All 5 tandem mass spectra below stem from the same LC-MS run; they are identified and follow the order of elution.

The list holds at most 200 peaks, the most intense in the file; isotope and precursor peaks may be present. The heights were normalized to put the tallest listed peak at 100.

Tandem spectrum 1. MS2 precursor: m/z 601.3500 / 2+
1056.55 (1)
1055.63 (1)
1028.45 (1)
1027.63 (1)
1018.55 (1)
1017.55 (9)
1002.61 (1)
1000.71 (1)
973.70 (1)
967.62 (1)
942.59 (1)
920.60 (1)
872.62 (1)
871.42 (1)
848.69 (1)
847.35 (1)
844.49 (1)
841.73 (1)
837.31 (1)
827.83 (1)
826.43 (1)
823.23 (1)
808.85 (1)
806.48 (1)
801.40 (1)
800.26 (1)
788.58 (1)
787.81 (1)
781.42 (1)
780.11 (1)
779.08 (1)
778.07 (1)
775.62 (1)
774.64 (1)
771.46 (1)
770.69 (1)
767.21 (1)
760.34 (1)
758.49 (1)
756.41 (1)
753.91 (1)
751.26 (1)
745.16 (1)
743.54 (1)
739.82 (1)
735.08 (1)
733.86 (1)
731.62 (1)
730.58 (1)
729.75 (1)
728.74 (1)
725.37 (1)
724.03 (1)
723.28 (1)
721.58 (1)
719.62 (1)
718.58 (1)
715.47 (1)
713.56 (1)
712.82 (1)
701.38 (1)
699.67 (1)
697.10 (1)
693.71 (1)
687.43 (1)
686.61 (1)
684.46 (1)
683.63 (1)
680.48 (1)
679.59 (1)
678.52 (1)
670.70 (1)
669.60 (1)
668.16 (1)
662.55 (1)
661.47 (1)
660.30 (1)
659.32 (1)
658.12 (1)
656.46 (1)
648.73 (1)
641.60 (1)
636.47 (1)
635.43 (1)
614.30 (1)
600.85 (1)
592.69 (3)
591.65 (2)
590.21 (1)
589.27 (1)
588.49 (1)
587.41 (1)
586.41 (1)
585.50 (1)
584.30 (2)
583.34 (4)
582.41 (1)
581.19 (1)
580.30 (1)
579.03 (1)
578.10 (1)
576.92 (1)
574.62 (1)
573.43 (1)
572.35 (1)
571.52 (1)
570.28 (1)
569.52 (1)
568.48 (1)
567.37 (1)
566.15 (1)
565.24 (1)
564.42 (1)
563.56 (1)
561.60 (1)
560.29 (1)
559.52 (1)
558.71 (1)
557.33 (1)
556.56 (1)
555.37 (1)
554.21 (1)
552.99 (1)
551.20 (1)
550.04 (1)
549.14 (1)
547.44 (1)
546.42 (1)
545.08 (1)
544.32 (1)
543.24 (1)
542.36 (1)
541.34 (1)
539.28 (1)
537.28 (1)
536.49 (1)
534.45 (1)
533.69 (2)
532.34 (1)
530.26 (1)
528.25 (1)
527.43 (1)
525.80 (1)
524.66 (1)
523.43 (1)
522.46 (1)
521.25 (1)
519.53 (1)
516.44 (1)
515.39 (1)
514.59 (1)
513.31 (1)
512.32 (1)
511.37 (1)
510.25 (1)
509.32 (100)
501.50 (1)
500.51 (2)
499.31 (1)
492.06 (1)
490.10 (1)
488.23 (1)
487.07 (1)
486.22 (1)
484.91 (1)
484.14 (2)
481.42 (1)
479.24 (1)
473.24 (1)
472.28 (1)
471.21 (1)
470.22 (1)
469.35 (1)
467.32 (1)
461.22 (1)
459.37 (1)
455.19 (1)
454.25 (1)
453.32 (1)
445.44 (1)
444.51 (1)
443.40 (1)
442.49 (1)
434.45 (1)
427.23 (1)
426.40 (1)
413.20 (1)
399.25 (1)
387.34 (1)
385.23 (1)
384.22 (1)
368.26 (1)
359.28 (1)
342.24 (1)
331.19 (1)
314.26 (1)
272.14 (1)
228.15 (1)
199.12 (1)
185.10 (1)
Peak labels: 509.32 y9^2, 1017.55 y9, 1018.55 y9 13C
Plausible peptides: {"AIPNFISQALK": 0.90}
Chemical formula: C56H92N14O15
Backbone bonds with an ion: 1 of 10

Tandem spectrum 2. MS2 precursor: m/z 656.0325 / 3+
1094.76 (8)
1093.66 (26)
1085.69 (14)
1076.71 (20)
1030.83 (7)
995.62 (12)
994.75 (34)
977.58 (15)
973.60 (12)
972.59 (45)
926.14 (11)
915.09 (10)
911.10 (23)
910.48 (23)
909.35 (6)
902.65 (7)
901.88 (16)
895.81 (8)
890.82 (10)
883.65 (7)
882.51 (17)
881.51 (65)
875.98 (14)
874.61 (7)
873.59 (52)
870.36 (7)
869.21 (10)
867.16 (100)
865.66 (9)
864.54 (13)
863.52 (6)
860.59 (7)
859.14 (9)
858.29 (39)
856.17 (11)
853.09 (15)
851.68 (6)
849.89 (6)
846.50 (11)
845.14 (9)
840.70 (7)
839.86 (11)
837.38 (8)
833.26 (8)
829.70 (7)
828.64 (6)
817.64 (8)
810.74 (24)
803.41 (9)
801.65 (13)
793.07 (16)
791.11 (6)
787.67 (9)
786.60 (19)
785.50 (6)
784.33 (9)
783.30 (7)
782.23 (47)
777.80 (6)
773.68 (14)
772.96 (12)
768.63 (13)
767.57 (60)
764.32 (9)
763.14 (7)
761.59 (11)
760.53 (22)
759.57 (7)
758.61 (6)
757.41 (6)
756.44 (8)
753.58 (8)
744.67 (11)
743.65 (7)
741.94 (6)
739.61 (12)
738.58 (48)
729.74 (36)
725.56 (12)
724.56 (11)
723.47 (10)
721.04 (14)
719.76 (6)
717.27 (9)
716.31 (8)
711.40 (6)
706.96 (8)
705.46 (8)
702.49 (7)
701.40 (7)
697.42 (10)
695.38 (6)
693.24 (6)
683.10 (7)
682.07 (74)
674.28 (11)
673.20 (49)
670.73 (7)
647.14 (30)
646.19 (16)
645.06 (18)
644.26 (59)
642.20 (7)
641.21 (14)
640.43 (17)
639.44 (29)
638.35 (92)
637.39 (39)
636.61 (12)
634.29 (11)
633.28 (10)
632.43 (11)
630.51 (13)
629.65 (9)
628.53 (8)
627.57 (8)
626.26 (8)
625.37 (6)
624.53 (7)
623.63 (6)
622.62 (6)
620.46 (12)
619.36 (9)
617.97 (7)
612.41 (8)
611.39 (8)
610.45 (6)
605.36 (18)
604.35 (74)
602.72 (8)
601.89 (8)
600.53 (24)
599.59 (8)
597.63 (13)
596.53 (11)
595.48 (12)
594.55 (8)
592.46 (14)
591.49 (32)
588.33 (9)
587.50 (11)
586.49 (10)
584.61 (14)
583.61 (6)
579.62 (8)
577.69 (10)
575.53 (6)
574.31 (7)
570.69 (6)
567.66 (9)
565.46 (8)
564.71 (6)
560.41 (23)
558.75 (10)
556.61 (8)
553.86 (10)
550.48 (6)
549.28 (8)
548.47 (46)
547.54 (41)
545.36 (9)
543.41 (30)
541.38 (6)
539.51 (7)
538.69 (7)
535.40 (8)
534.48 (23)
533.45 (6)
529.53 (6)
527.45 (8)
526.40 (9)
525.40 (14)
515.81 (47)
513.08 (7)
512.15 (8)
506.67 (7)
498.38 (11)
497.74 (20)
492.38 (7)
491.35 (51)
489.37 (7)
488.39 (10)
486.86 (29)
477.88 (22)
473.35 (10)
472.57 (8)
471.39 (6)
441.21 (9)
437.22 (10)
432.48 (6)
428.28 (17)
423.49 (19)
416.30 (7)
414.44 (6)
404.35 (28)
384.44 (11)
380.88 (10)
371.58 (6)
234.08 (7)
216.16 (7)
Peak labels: 867.16 b16^2, 604.35 y6, 682.07 b12^2, 881.51 y8, 767.57 y7, 873.59 b8, 491.35 y5, 738.58 b13^2, 782.23 b14^2, 972.59 b9, 547.54 y10^2, 994.75 y9, 543.41 b10^2, 486.86 b9^2, 404.35 y4, 1093.66 y10, 600.53 b11^2, 810.74 b15^2 or y15-H2O^2, 760.53 b7, 605.36 y6 13C, 882.51 y8 13C, 1085.69 b10, 768.63 y7 13C, 973.60 b9 13C, 995.62 y9 13C, 761.59 b7 13C, 545.36 b5, 1094.76 y10 13C, 874.61 b8 13C, 492.38 y5 13C
Plausible peptides: {"SKLDTNTIVLNYLSGLSK": 0.99}
Chemical formula: C87H148N22O29
Backbone bonds with an ion: 10 of 17

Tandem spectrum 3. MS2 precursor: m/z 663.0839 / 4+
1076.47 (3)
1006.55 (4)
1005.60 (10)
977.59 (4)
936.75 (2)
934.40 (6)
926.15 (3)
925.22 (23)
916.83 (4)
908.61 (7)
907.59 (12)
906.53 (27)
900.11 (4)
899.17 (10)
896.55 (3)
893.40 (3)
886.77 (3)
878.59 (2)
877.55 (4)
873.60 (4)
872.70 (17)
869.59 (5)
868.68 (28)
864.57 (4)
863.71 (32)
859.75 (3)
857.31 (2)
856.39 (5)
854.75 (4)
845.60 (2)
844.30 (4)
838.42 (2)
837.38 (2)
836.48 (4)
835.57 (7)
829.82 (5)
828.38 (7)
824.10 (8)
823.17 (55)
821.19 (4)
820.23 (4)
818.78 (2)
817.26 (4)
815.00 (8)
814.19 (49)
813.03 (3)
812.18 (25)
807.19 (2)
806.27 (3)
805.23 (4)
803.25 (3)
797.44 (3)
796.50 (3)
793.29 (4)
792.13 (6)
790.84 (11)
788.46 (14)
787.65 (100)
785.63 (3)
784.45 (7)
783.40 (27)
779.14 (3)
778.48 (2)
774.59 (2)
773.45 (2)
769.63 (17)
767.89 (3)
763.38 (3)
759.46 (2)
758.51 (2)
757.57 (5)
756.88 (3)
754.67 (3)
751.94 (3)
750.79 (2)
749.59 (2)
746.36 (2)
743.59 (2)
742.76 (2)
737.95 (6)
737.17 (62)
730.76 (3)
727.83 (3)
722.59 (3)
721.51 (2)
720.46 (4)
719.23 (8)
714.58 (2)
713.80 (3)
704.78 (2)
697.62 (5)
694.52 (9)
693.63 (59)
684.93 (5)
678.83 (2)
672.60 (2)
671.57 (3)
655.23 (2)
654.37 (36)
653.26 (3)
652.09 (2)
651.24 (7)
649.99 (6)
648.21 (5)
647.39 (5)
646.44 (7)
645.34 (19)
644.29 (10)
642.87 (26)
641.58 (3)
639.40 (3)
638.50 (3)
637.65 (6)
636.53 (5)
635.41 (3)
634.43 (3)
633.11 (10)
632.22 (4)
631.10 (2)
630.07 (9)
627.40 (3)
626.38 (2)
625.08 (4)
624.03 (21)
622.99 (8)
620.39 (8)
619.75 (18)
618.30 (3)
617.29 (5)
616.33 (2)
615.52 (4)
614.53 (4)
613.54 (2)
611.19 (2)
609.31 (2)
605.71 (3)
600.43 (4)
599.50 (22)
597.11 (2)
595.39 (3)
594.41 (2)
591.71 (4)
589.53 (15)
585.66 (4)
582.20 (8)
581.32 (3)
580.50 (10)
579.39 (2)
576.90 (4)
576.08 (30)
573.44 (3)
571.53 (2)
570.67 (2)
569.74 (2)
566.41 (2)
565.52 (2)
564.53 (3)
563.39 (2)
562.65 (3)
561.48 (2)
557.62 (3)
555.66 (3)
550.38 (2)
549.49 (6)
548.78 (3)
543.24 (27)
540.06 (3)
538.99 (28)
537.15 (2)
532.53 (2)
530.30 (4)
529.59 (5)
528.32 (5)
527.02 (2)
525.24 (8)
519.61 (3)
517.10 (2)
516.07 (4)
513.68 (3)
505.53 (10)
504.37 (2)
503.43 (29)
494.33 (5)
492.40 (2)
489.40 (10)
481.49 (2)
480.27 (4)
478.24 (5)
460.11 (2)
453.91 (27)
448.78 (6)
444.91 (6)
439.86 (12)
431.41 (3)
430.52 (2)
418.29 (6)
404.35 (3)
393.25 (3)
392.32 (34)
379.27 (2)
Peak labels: 787.65 y14^2, 737.17 y13^2, 693.63 y12^2, 823.17 y15^2, 392.32 y7^2, 503.43 b9^2, 538.99 b10^2, 783.40 y7, 906.53 b8, 453.91 b8^2, 624.03 b12-H2O^2, 872.70 y16^2, 589.53 b11^2, 907.59 b8 13C, 505.53 y9^2, 1005.60 b9, 633.11 b12^2, 582.20 y16^3, 784.45 y7 13C, 478.24 b4, 1006.55 b9 13C
Plausible peptides: {"DM[+15.9949]SKPFIAVATSFNDIIPGHIGM[+15.9949]R": 0.98}
Chemical formula: C117H185N31O35S2
Backbone bonds with an ion: 8 of 23

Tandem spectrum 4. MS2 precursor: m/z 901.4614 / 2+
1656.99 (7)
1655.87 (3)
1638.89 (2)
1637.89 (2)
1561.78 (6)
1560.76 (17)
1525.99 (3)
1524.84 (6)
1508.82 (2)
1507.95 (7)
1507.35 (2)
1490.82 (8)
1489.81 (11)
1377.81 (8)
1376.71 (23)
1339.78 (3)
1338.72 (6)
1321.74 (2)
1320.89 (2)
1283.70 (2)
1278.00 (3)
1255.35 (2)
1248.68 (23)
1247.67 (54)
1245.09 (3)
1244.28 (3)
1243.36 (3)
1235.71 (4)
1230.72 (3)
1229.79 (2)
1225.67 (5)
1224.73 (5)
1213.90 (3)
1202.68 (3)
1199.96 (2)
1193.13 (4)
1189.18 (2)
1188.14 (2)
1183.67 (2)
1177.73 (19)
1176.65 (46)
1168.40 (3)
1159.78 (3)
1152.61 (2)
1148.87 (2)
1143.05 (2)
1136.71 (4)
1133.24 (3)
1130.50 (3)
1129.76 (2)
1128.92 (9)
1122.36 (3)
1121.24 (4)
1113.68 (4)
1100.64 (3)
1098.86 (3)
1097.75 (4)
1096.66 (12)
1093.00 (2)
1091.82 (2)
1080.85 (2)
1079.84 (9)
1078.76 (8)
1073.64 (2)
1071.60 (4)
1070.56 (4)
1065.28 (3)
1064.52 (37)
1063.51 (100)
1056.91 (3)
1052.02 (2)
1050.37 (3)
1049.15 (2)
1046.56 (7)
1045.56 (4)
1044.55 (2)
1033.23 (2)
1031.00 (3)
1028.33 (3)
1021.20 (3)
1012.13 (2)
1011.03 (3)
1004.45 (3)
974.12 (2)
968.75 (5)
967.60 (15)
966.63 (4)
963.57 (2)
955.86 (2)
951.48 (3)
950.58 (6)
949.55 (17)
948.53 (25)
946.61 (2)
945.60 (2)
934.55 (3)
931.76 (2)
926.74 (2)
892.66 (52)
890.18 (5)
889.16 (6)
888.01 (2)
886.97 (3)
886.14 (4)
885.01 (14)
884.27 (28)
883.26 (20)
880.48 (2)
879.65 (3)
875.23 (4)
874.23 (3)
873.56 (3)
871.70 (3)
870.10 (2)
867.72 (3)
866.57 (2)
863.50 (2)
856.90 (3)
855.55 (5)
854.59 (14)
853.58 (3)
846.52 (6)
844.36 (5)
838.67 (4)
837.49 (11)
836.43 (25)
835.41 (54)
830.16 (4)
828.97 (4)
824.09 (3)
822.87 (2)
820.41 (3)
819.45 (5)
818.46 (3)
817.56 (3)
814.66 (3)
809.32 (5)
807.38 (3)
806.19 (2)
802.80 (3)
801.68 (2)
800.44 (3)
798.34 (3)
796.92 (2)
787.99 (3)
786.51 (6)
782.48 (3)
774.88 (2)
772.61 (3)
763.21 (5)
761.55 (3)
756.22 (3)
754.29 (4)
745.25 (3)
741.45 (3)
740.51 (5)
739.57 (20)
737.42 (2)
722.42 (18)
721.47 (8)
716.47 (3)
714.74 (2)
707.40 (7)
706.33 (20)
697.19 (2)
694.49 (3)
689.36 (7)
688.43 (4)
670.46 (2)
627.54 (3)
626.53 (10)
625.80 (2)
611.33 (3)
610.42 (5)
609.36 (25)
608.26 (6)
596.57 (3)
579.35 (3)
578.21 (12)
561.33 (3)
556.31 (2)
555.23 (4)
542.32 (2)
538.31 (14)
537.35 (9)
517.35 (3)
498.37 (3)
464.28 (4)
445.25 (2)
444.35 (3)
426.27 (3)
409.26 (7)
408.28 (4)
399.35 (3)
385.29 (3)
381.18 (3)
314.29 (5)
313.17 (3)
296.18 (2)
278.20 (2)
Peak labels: 1063.51 y8, 835.41 y6, 1247.67 y10, 892.66 precursor-H2O^2, 1176.65 y9, 1064.52 y8 13C, 948.53 y7, 836.43 y6 13C, 609.36 b6-NH3, 1376.71 y11, 1248.68 y10 13C, 739.57 b7, 706.33 y5, 1177.73 y9 13C, 722.42 b7-NH3, 1560.76 y13, 967.60 b9, 538.31 b5-NH3, 854.59 b8, 1096.66 b10, 578.21 y4, 1489.81 y12, 626.53 b6, 537.35 b5-H2O, 1377.81 y11 13C, 721.47 b7-H2O, 1490.82 y12 13C, 1046.56 y8-NH3, 409.26 b4-NH3, 707.40 y5 13C, 1338.72 b12, 1561.78 y13 13C, 1524.84 b13, 855.55 b8 13C, 968.75 b9 13C, 1224.73 b11, 740.51 b7 13C, 610.42 b6-NH3 13C, 1225.67 b11 13C, 464.28 y3, 408.28 b4-H2O, 1045.56 y8-H2O, 1097.75 b10 13C, 561.33 y4-NH3, 1525.99 b13 13C, 426.27 b4, 1339.78 b12 13C, 313.17 b3, 627.54 b6 13C, 579.35 y4 13C, 1637.89 b14-H2O, 278.20 y2, 296.18 b3-NH3
Plausible peptides: {"QLALEAIDIEQNWMK": 0.99}
Chemical formula: C80H128N20O25S
Backbone bonds with an ion: 12 of 14

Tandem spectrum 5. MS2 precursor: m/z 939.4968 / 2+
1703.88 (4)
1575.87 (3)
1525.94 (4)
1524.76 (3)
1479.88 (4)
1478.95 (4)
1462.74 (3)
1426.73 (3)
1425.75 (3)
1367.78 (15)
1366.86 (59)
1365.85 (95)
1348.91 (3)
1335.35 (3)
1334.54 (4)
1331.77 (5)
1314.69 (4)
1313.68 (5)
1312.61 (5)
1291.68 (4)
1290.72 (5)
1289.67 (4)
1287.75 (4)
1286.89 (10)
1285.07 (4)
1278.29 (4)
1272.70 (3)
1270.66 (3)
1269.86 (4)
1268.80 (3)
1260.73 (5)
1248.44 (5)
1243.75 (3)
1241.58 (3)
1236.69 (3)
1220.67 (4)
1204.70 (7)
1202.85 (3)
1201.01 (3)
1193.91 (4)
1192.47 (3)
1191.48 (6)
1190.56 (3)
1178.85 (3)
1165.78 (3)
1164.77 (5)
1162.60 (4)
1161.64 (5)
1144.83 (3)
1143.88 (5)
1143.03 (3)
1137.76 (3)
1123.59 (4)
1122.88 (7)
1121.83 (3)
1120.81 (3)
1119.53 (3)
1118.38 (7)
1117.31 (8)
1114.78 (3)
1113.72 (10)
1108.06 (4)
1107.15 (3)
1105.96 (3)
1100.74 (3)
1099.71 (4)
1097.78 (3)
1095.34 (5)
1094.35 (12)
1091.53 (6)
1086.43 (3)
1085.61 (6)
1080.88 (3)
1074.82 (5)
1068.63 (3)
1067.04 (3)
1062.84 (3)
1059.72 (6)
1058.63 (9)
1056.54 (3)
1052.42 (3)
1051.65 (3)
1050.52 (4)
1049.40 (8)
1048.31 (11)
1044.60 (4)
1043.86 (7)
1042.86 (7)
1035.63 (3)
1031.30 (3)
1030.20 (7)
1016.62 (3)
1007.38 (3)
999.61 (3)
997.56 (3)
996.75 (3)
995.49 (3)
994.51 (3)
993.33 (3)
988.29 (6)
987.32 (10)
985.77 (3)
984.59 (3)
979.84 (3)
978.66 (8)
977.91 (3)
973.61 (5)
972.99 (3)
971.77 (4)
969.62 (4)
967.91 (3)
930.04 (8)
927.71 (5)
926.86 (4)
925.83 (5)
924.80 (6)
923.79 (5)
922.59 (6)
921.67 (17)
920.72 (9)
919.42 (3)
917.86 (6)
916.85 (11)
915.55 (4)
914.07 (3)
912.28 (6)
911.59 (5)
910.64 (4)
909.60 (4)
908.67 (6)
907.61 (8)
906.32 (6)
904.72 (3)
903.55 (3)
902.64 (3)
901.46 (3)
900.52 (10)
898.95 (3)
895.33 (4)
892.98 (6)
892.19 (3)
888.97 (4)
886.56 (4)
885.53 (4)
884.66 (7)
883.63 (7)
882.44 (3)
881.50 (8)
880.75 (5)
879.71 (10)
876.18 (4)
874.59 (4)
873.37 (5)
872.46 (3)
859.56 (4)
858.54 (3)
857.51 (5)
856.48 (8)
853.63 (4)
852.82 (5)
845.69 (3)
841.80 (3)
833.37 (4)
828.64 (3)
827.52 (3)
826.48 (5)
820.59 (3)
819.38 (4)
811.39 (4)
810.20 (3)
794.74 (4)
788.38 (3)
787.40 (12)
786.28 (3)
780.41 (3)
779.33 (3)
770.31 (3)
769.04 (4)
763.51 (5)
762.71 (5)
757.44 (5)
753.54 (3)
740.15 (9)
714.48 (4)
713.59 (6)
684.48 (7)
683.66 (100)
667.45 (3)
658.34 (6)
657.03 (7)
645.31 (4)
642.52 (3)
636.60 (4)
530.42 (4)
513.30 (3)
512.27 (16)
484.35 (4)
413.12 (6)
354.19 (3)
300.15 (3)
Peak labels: 512.27 y4-H2O, 787.40 y6, 900.52 y7, 879.71 b9, 1113.72 y9, 978.66 b10, 880.75 b9 13C, 1260.73 y10, 1220.67 b12, 530.42 y4, 901.46 y7 13C, 999.61 y8, 1114.78 y9 13C, 979.84 b10 13C, 1575.87 b15, 788.38 y6 13C, 1462.74 b14
Plausible peptides: {"VAAFSAAFNVIEQNIQR": 0.90}
Chemical formula: C84H132N24O25
Backbone bonds with an ion: 9 of 16

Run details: Experimental condition: run type: fraction series; organism: Methanosaeta and Candidatus Velamenicoccus archaeovorus (enrichment culture); material: cells; medium: methanogenic medium with limonene as carbon source; extract: 10 000 S pellet (10kS cells); fraction: gel slice 01. Proteins were proteolysed with trypsin. The peptide ions were fragmented by CID; the mass spectrometer was LTQ Orbitrap Velos. Low-resolution MS/MS; allow 0.5 m/z on fragment masses.